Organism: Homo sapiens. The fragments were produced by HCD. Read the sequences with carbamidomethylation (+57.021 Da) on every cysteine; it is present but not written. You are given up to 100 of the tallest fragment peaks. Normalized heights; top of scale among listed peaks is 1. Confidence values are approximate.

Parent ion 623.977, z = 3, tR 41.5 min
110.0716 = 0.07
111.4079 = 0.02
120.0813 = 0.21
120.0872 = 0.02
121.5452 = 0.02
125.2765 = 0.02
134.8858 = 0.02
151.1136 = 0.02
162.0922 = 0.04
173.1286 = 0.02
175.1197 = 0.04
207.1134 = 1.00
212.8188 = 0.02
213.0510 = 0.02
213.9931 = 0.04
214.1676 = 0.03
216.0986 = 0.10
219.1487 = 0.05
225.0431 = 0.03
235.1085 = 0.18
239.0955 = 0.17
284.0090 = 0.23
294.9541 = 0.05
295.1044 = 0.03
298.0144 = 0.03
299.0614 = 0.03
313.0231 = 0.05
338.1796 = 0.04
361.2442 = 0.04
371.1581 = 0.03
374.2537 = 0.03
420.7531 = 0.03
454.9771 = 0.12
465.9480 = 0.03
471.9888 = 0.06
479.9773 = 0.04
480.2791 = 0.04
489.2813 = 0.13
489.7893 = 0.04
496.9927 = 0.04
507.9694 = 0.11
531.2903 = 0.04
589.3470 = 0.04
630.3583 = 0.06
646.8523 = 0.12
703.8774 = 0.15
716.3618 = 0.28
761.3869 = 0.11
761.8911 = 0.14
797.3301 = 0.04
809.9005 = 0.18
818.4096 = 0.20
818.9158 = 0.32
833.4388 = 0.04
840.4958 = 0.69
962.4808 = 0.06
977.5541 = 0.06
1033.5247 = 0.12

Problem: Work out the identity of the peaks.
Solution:
110.07,imm. H
120.08,imm. F
175.12,y1
207.11,a2
235.11,b2
420.75,y7²⁺
480.28,y8-H2O²⁺
489.28,y8²⁺
531.29,y4
630.36,y5
646.85,y11²⁺
703.88,y12²⁺
761.39,y13²⁺
761.89,y13²⁺ iso1
809.90,y14-NH3²⁺
818.41,y14²⁺
818.92,y14²⁺ iso1
840.50,y7
977.55,y8

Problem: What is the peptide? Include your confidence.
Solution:
#1 SFNDNN(deam)SIHPLVEVQR (90%)
#2 SFNDN(deam)NSIHPLVEVQR (10%)

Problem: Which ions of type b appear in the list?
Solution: b2.

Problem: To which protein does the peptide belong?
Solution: Diphthine methyltransferase (DPH7, Q9BTV6), residues 70 to 85.